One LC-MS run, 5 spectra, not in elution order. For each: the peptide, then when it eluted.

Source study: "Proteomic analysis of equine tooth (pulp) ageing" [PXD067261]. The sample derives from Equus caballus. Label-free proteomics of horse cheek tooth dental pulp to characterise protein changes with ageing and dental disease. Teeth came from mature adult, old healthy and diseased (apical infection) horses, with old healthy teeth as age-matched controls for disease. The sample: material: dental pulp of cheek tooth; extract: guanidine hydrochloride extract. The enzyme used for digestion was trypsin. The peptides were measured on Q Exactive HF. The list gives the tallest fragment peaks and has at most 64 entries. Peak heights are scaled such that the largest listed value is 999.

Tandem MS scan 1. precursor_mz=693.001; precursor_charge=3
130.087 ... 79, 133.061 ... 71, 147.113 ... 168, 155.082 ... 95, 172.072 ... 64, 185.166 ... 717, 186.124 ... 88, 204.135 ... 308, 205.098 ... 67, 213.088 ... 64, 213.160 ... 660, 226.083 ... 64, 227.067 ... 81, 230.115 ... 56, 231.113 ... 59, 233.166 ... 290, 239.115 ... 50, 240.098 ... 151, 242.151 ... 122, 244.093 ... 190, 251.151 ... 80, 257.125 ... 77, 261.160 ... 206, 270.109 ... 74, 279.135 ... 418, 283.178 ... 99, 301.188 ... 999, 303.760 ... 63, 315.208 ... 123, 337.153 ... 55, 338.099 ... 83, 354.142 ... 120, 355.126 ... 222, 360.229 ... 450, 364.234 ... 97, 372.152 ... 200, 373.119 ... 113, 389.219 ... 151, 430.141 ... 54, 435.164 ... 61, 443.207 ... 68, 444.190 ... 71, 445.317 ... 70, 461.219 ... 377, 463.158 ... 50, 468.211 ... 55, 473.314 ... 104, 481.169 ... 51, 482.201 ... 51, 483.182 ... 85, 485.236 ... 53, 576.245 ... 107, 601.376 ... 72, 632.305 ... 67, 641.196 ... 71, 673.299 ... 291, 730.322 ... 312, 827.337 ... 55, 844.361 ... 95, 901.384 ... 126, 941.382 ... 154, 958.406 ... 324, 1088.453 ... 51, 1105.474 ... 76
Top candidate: VLFLQQDQFGGNGPDC[Carbamidomethyl]PGK - 0.99
Matched peaks:
| m/z | ion |
|---|---|
| 147.113 | y(1) |
| 204.135 | y(2) |
| 301.188 | y(3) |
| 461.219 | y(4) |
| 231.113 | y(4)²⁺ |
| 576.245 | y(5) |
| 673.299 | y(6) |
| 337.153 | y(6)²⁺ |
| 730.322 | y(7) |
| 844.361 | y(8) |
| 901.384 | y(9) |
| 958.406 | y(10) |
| 1105.474 | y(11) |
| 213.160 | b(2) |
| 360.229 | b(3) |
| 473.314 | b(4) |
| 601.376 | b(5) |
| 130.087 | y(1)-NH3 |
| 186.124 | y(2)-H2O |
| 283.178 | y(3)-H2O |
| 443.207 | y(4)-H2O |
| 444.190 | y(4)-NH3 |
| 827.337 | y(8)-NH3 |
| 941.382 | y(10)-NH3 |
| 1088.453 | y(11)-NH3 |
| 185.166 | a(2) |
| 445.317 | a(4) |
| 155.082 | int GP |
| 172.072 | int GN |
| 205.098 | int FG |
| 213.088 | int PD |
| 233.166 | int LF-CO |
| 242.151 | int LQ |
| 244.093 | int QD |
| 257.125 | int QQ |
| 261.160 | int LF |
| 270.109 | int GPD |
| 372.152 | int QQD |
| 373.119 | int PDC[Carbamidomethyl] |
| 389.219 | int FLQ |
| 430.141 | int GPDC[Carbamidomethyl] |
| 485.236 | int LQQD |
Recorded at 57.3 min

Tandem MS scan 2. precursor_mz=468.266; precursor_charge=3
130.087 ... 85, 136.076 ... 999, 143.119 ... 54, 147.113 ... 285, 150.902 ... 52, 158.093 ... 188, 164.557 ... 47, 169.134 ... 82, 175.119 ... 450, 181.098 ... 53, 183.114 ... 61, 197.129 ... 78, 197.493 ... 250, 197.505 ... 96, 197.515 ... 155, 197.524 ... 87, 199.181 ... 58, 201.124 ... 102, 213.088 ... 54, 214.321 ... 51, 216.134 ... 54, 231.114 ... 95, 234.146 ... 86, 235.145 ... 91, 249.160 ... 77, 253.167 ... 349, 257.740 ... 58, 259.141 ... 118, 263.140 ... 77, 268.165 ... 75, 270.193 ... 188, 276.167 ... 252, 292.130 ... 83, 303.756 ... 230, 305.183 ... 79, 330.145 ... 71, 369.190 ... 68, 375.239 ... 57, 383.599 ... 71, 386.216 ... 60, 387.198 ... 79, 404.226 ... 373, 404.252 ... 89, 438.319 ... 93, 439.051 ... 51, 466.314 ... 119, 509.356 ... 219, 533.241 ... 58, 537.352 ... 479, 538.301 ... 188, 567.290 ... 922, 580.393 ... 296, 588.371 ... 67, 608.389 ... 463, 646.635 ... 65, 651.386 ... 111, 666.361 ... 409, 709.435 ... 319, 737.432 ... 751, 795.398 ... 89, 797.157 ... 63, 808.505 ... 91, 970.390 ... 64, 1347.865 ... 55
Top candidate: LRPVAAEVYQTR - 0.99
Matched peaks:
| m/z | ion |
|---|---|
| 175.119 | y(1) |
| 276.167 | y(2) |
| 404.226 | y(3) |
| 567.290 | y(4) |
| 666.361 | y(5) |
| 795.398 | y(6) |
| 270.193 | b(2) |
| 466.314 | b(4) |
| 537.352 | b(5) |
| 608.389 | b(6) |
| 737.432 | b(7) |
| 158.093 | y(1)-NH3 |
| 259.141 | y(2)-NH3 |
| 386.216 | y(3)-H2O |
| 387.198 | y(3)-NH3 |
| 253.167 | b(2)-NH3 |
| 438.319 | a(4) |
| 509.356 | a(5) |
| 580.393 | a(6) |
| 709.435 | a(7) |
| 169.134 | int PV-CO |
| 197.129 | int PV |
| 235.145 | int VY-CO |
| 263.140 | int VY |
| 268.165 | int PVA |
| 292.130 | int YQ |
| 136.076 | imm Y |
Recorded at 37.7 min

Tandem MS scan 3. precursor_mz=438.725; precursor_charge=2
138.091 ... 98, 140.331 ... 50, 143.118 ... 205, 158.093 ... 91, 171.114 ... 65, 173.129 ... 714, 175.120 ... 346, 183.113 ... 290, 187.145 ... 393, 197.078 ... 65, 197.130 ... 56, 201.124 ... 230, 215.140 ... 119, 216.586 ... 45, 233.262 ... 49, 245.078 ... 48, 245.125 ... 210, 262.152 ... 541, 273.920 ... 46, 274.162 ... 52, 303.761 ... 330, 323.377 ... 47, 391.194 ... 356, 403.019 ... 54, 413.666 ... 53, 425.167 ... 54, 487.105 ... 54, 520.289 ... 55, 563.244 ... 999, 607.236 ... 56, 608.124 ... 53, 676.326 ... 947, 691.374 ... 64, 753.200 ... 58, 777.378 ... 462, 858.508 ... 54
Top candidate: VTLGDESR - 0.99
Matched peaks:
| m/z | ion |
|---|---|
| 175.120 | y(1) |
| 262.152 | y(2) |
| 391.194 | y(3) |
| 563.244 | y(5) |
| 676.326 | y(6) |
| 777.378 | y(7) |
| 201.124 | b(2) |
| 158.093 | y(1)-NH3 |
| 245.125 | y(2)-NH3 |
| 183.113 | b(2)-H2O |
| 173.129 | a(2) |
| 143.118 | int LG-CO |
| 171.114 | int LG |
| 187.145 | int TL-CO |
| 197.130 | int TL-H2O |
| 215.140 | int TL |
| 245.078 | int DE |
Recorded at 24.1 min

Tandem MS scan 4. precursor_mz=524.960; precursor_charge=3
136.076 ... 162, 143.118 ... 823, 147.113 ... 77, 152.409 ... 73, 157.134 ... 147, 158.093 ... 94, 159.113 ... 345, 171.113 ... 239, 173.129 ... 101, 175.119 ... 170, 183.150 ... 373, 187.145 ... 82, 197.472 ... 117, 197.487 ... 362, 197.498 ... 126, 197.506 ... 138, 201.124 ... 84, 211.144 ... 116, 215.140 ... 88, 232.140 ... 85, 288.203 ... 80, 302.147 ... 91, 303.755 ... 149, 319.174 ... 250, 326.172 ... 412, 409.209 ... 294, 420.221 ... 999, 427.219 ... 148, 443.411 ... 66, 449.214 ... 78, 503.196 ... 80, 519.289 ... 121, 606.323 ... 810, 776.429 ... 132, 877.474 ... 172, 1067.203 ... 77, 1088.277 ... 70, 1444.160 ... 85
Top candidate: AVPLDTVTGLSVTSGR - 0.99
Matched peaks:
| m/z | ion |
|---|---|
| 175.119 | y(1) |
| 232.140 | y(2) |
| 319.174 | y(3) |
| 420.221 | y(4) |
| 519.289 | y(5) |
| 606.323 | y(6) |
| 776.429 | y(8) |
| 877.474 | y(9) |
| 171.113 | b(2) |
| 158.093 | y(1)-NH3 |
| 302.147 | y(3)-NH3 |
| 143.118 | a(2) |
| 173.129 | int TV-CO |
| 183.150 | int PL-CO |
| 201.124 | int TV |
| 211.144 | int PL |
| 326.172 | int PLD |
| 427.219 | int PLDT |
Recorded at 53.7 min

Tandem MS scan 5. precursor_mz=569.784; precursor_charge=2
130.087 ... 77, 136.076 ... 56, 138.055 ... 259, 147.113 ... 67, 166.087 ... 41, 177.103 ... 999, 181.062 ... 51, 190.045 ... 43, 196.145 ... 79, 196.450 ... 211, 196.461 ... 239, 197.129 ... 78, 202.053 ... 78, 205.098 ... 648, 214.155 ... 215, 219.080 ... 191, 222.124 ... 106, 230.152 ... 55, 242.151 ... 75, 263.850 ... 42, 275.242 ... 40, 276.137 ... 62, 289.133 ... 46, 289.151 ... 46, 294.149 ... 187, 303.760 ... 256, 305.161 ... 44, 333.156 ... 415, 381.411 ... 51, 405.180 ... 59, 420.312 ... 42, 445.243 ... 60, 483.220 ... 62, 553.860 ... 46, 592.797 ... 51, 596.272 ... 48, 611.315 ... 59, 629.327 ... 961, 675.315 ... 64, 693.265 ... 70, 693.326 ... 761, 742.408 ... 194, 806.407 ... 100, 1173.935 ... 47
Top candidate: GFQLPSSQM[Oxidation]K - 0.99
Matched peaks:
| m/z | ion |
|---|---|
| 147.113 | y(1) |
| 294.149 | y(2) |
| 596.272 | y(5) |
| 693.326 | y(6) |
| 806.407 | y(7) |
| 205.098 | b(2) |
| 333.156 | b(3) |
| 130.087 | y(1)-NH3 |
| 230.152 | y(2)-CH4SO |
| 276.137 | y(2)-H2O |
| 405.180 | y(3)-NH3 |
| 445.243 | y(4)-CH4SO |
| 629.327 | y(6)-CH4SO |
| 675.315 | y(6)-H2O |
| 742.408 | y(7)-CH4SO |
| 177.103 | a(2) |
| 305.161 | a(3) |
| 214.155 | int QL-CO |
| 242.151 | int QL |
Recorded at 35.5 min